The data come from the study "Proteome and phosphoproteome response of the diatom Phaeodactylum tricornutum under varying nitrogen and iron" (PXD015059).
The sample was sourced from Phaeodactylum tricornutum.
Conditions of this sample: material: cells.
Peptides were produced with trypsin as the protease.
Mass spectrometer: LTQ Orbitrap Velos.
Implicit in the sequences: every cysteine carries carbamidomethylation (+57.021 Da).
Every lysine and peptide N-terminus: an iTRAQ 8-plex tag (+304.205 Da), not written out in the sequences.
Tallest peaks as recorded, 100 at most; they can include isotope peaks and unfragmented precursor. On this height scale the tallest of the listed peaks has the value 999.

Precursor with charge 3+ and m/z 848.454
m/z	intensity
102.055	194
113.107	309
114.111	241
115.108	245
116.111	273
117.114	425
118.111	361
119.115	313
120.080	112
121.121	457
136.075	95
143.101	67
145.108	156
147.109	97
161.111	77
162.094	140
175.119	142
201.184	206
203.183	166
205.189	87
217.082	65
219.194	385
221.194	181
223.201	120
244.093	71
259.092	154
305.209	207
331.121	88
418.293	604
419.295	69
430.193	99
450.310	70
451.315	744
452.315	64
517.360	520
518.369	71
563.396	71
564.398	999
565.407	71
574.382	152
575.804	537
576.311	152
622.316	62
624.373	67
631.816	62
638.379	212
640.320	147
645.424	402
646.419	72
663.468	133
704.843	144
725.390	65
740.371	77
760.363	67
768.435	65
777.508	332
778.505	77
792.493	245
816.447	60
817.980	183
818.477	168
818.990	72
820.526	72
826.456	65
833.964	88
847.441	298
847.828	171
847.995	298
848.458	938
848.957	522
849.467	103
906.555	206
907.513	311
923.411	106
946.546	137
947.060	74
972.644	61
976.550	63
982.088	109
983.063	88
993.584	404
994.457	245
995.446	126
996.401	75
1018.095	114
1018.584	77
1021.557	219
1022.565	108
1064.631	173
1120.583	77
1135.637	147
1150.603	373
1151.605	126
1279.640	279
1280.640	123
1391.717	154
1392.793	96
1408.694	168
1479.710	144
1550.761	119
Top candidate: LVGAFDNEEEAASENVLK
Certainty: 99%
Modified residues: only the fixed ones
Calculated monoisotopic mass: 2542.3376 Da
Explained intensity: 56%
Bond coverage: 17 of 17
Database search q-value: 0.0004
Source protein: Uncharacterized protein (PHATRDRAFT_40783, B7GCE5)
Location: 555-572
Protein's organism: Phaeodactylum tricornutum
Neutral mass: 2542.340 Da
Order not fixed by the main ion series: none
Marked peaks: imm E at 102.055; reporter ion at 113.107; reporter ion at 114.111; reporter ion at 115.108; reporter ion at 116.111; reporter ion at 117.114; reporter ion at 118.111; reporter ion at 119.115; reporter ion at 121.121; internal SE at 217.082; internal NE at 244.093; internal EE at 259.092; tag ion at 305.209; internal SEN at 331.121; b1 at 418.293; b1 13C at 419.295; internal SENV at 430.193; y1 at 451.315; y1 13C at 452.315; b2 at 517.360; y2 at 564.398; b3 at 574.382; b4 at 645.424; y3 at 663.468; y4 at 777.508; y4 13C at 778.505; b5 at 792.493; y5 at 906.555; b6 at 907.513; y6-NH3 at 976.550; y6 at 993.584; b7 at 1021.557; b7 13C at 1022.565; y7 at 1064.631; y8 at 1135.637; b8 at 1150.603; b8 13C at 1151.605; b9 at 1279.640; b9 13C at 1280.640; b10 at 1408.694; b11 at 1479.710; b12 at 1550.761